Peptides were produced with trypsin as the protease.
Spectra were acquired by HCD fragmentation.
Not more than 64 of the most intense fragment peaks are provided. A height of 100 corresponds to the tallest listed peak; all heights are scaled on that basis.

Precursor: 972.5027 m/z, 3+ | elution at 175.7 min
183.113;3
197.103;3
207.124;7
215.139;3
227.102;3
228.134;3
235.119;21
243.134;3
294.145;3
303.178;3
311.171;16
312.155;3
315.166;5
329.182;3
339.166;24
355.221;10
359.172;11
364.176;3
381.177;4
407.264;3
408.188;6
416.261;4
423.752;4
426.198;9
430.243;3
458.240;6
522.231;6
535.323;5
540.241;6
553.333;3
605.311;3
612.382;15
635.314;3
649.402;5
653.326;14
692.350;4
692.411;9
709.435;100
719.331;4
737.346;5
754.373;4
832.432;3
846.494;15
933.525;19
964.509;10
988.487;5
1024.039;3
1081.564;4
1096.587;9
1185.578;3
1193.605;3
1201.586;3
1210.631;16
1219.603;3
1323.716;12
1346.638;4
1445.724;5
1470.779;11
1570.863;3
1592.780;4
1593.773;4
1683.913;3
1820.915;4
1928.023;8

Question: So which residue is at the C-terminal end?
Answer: That is arginine (R).

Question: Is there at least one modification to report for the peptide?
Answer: Yes. On the peptide: cyclisation to pyroglutamate on the N-terminus.

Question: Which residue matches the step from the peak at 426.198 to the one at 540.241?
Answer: For a gap of 114.043, the match is asparagine (N), with residue mass 114.043.

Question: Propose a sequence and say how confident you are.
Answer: (pyro)-QNLSNLTPHPFNVFLNYSHPPVLQR
Certainty: near certain
Alternative assignments: nothing close

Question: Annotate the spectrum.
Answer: 207.124 internal-PH-CO | 215.139 internal-LT | 228.134 internal-NL | 235.119 internal-PH | 303.178 y2 | 311.171 a3 | 315.166 internal-NLS | 329.182 internal-NLT | 339.166 b3 | 355.221 y6 2+ | 359.172 internal-PFN | 407.264 internal-PPVL | 408.188 b4-H2O | 416.261 y3 | 423.752 y7 2+ | 426.198 b4 | 458.240 internal-PFNV | 522.231 b5-H2O | 535.323 internal-PPVLQ | 540.241 b5 | 605.311 internal-PFNVF | 612.382 y5 | 635.314 b6-H2O | 653.326 b6 | 692.350 internal-PHPFNV | 692.411 y6-NH3 | 709.435 y6 | 737.346 b7-NH3 | 754.373 b7 | 846.494 y7 | 933.525 y8 | 964.509 y16 2+ | 988.487 b9 | 1024.039 y17-H2O 2+ | 1081.564 y18 2+ | 1096.587 y9 | 1193.605 y10-NH3 | 1210.631 y10 | 1323.716 y11 | 1346.638 b12 | 1445.724 b13 | 1470.779 y12 | 1592.780 b14 | 1593.773 b14 isotope | 1928.023 y16

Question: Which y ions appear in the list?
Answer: y2, y3, y5, y6, y7, y8, y9, y10, y11, y12, y16 and y18.

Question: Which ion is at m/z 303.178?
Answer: That peak, m/z 303.178, is y2: the last 2 residues (QR), charge 1+.